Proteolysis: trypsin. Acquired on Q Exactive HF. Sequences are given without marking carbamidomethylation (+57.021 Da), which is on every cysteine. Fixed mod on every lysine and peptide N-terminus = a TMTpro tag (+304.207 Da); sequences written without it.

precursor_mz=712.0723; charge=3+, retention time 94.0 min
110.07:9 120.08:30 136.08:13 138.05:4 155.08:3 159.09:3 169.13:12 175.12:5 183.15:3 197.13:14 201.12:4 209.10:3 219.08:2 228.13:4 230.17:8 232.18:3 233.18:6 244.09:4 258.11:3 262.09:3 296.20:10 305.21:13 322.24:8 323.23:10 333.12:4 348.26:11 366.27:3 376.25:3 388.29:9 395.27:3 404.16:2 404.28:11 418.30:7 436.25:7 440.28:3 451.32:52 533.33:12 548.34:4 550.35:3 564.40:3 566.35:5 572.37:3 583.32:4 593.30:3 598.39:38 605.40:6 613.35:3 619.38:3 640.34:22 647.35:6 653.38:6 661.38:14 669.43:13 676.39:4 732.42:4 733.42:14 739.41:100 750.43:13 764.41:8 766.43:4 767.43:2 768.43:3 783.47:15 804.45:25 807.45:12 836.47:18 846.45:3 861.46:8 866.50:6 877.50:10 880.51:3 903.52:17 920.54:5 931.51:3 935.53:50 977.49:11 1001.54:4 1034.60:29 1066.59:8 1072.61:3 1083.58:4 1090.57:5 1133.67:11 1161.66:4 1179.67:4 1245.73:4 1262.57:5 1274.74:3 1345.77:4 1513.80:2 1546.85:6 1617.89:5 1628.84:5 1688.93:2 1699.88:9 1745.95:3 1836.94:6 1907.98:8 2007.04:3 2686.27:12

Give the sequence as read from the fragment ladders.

Precursor (3+) at m/z 712.0723: neutral mass 2133.195 Da.

y ladder as read from the C-terminus, with water plus a proton (19.018) as the base:
y1 451.32: +432.30 = K(+304.21)
y2 598.39: +147.07 = F
y3 669.43: +71.04 = A
y4 783.47: +114.04 = N
y6 1001.54: +218.07 = a gap that may be A + M(+15.99), or M + S (this step gives no order)
Remaining mass between the last y ion and MH+: 1132.66 = a gap, not read here

The b series goes from the N-terminus, and its starting value is a proton (1.007):
b1 436.25: +435.24 = M with the terminal +304.21
b2 583.32: +147.07 = F
b3 640.34: +57.02 = G
b4 739.41: +99.07 = V
b5 836.47: +97.06 = P
b6 935.53: +99.06 = V
b7 1034.60: +99.07 = V
b8 1133.67: +99.07 = V

These singly charged ions give only part of the sequence: MFGVPVVV<gap 218.07>NAFK.

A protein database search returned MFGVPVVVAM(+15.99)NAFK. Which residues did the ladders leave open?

AM(+15.99) weighs 218.073, for the gap of 218.07.
Its calculated mass is 2133.198 Da, and the precursor gives 2133.195.

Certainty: very high, 99%
Fragment matches:
  451.32 y(1)
  598.39 y(2)
  669.43 y(3)
  783.47 y(4)
  1001.54 y(6)
  436.25 b(1)
  583.32 b(2)
  640.34 b(3)
  739.41 b(4)
  836.47 b(5)
  935.53 b(6)
  1034.60 b(7)
  1133.67 b(8)
  866.50 y(5)-CH4SO
  1083.58 y(7)-NH3
  169.13 int(VP-CO)
  197.13 int(VP)
  219.08 int(AM(+15.99))
  262.09 int(M(+15.99)N)
  296.20 int(VPV)
  333.12 int(AM(+15.99)N)
  395.27 int(VPVV)
  404.16 int(AM(+15.99)NA)
  120.08 immonium F
  305.21 cleaved tag